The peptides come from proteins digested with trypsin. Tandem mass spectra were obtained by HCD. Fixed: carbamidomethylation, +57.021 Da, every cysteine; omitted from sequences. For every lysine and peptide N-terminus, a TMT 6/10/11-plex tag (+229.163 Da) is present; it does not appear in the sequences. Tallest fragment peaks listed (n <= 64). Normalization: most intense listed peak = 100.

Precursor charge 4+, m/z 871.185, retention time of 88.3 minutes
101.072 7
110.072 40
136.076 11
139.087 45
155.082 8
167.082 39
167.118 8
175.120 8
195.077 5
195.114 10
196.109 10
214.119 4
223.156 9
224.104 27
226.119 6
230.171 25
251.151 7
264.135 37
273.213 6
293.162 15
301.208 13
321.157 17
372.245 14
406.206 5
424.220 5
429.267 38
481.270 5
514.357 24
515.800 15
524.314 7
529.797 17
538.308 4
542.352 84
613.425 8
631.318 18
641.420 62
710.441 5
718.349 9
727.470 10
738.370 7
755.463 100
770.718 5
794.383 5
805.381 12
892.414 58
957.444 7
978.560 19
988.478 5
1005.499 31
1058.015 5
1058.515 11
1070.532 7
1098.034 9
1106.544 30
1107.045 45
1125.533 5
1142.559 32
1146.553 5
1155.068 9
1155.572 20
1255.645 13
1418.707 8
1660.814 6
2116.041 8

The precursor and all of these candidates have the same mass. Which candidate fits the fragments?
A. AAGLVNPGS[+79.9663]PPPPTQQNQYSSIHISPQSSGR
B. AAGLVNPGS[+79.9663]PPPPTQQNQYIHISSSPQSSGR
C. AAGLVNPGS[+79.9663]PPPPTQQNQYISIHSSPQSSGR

B, AAGLVNPGS[+79.9663]PPPPTQQNQYIHISSSPQSSGR.

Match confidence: firm, 99%
Annotated peaks: imm(Q) at 101.072 | imm(H) at 110.072 | imm(Y) at 136.076 | internal PG at 155.082 | internal PP-CO at 167.118 | y(1) at 175.120 | internal PP at 195.114 | internal VN at 214.119 | internal IH-CO at 223.156 | internal PQ at 226.119 | whole tag at 230.171 | internal IH at 251.151 | a(1) at 273.213 | b(1) at 301.208 | b(2) at 372.245 | y(4) at 406.206 | internal PPTQ at 424.220 | b(3) at 429.267 | a(4) at 514.357 | b(4) at 542.352 | a(5) at 613.425 | y(6) at 631.318 | b(5) at 641.420 | y(7) at 718.349 | a(6) at 727.470 | b(6) at 755.463 | y(8) at 805.381 | y(9) at 892.414 | b(9)-H3PO4 at 978.560 | y(10)-NH3 at 988.478 | y(10) at 1005.499 | y(19)++ at 1058.015 | y(19)++ isotope at 1058.515 | y(20)-NH3++ at 1098.034 | y(20)++ at 1106.544 | y(20)++ isotope at 1107.045 | y(11)-NH3 at 1125.533 | y(11) at 1142.559 | y(21)-NH3++ at 1146.553 | y(21)++ at 1155.068 | b(10)-H2O at 1155.572 | y(12) at 1255.645 | y(13) at 1418.707 | y(15) at 1660.814